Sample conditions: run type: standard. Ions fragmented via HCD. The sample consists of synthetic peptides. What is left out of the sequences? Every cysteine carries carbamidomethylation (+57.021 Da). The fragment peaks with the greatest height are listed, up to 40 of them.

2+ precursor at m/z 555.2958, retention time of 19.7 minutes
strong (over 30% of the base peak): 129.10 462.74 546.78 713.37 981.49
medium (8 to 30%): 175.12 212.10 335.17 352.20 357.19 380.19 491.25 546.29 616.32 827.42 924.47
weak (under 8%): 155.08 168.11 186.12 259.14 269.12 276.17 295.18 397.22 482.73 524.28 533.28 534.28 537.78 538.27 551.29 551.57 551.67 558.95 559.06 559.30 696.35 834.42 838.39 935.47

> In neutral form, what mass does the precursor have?
1108.577 Da, from (m/z − 1.00728) × 2.

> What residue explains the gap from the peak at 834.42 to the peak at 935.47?
A difference of 101.05 is observed; it matches threonine (T), residue mass 101.05.

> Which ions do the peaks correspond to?
* 713.37 = y6
* 981.49 = y9
* 546.78 = p-NH3++
* 462.74 = y8++
* 546.29 = p-H2O++
* 491.25 = y9++
* 380.19 = b4-NH3
* 212.10 = int. PN
* 924.47 = y8
* 175.12 = y1
* 616.32 = y5
* 357.19 = y6++
* 827.42 = y7
* 397.22 = b4
* 559.30 = y4
* 935.47 = b9
* 533.28 = b6-H2O
* 482.73 = y9-NH3++
* 186.12 = b2
* 269.12 = int. GPN
* 834.42 = b8
* 155.08 = int. GP
* 551.29 = b6
* 259.14 = y2-NH3
* 696.35 = y6-NH3
* 168.11 = b2-H2O
* 276.17 = y2

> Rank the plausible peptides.
KGPNPGPWTR
Probability correct: 0.99

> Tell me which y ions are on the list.
y1, y2, y4, y5, y6, y7, y8 and y9.

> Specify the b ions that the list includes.
b2, b4, b6, b8 and b9.